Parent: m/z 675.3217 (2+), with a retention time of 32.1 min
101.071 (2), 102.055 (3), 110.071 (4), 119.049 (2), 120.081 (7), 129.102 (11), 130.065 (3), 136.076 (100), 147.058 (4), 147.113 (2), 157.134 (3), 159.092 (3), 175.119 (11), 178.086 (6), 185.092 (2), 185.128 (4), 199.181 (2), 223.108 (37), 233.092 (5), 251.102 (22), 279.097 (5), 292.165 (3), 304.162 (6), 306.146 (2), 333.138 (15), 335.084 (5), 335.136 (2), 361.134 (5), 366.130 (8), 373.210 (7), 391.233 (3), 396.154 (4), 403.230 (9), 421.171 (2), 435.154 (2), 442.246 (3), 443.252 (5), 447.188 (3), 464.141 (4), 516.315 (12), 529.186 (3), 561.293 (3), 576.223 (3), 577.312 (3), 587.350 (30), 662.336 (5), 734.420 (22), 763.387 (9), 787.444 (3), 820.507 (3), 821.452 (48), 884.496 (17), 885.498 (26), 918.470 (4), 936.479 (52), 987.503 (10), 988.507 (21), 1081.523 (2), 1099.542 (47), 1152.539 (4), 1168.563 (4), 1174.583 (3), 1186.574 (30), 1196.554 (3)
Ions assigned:
- 175.119: y1 +R
- 304.162: y2 +E
- 403.230: y3 +V
- 516.315: y4 +L
- 587.350: y5 +A
- 734.420: y6 +F
- 821.452: y7 +S
- 936.479: y8 +D
- 1099.542: y9 +Y
- 1186.574: y10 +S
- 251.102: b2 +YS
- 918.470: y8-H2O
- 1081.523: y9-H2O
- 1168.563: y10-H2O
- 233.092: b2-H2O
- 396.154: b3-H2O
- 223.108: a2
- 157.134: AL-CO internal
- 185.128: AL internal
- 279.097: YD internal
- 306.146: SFA internal
- 366.130: SYD internal
- 421.171: DSFA internal
- 102.055: E immonium
- 120.081: F immonium
- 136.076: Y immonium
What it could be:
#1 YSYDSFALVER [0.99]
Intensity explained: 69%
Cleavages seen: 10 of 10
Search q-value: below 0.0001
Protein match: starch synthase (Amuc_1869, B2UN72)
Protein positions: 74-84
Taxon: Akkermansia muciniphila
Stretches of unproven order: none

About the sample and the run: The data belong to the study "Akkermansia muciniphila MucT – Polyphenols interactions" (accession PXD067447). The origin of the sample is Akkermansia muciniphila ATCC BAA-835. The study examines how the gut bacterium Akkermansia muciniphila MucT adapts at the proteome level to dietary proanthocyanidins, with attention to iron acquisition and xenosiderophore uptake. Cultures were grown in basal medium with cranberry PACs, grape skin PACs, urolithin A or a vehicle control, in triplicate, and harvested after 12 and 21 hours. The sample: strain: MucT (ATCC BAA-835); material: cells; medium: basal medium; treatment: vehicle control; time: 12 h. Proteins were cut into peptides with trypsin. Which instrument and fragmentation? Orbitrap Exploris 480 and HCD.